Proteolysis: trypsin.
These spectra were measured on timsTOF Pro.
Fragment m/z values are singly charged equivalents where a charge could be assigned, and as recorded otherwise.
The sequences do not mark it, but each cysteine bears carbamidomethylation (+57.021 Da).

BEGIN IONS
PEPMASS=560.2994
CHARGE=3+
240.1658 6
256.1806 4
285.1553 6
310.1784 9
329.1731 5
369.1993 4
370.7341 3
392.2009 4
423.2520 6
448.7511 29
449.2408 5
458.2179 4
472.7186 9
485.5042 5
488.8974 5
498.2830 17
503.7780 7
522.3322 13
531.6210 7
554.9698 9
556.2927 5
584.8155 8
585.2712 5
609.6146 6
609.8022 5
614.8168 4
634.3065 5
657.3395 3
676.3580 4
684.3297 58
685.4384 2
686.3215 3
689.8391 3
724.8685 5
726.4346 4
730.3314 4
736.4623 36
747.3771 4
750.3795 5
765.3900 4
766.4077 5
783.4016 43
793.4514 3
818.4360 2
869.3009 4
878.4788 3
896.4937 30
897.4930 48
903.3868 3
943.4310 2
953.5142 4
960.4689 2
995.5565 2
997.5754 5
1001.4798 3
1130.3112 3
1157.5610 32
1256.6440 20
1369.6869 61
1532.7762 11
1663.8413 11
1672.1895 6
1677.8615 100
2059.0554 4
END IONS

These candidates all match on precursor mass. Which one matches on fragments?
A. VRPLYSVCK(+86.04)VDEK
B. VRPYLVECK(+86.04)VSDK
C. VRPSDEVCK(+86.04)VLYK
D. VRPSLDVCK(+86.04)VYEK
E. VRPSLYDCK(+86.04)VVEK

VRPSDEVCK(+86.04)VLYK, listed as C. Matches (b and y ions) = 2 for A, 2 for B, 16 for C, 2 for D and 2 for E.

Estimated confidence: probable, 90%
Fragment assignments:
- 256.1806: b2
- 310.1784: y2
- 392.2009: b7 2+
- 423.2520: y3
- 448.7511: y6 2+
- 498.2830: y7 2+
- 522.3322: y4
- 676.3580: b11-H2O 2+
- 684.3297: b6
- 736.4623: y5
- 765.3900: b7-H2O
- 783.4016: b7
- 896.4937: y6
- 943.4310: b8
- 995.5565: y7
- 1157.5610: b9
- 1256.6440: b10
- 1532.7762: b12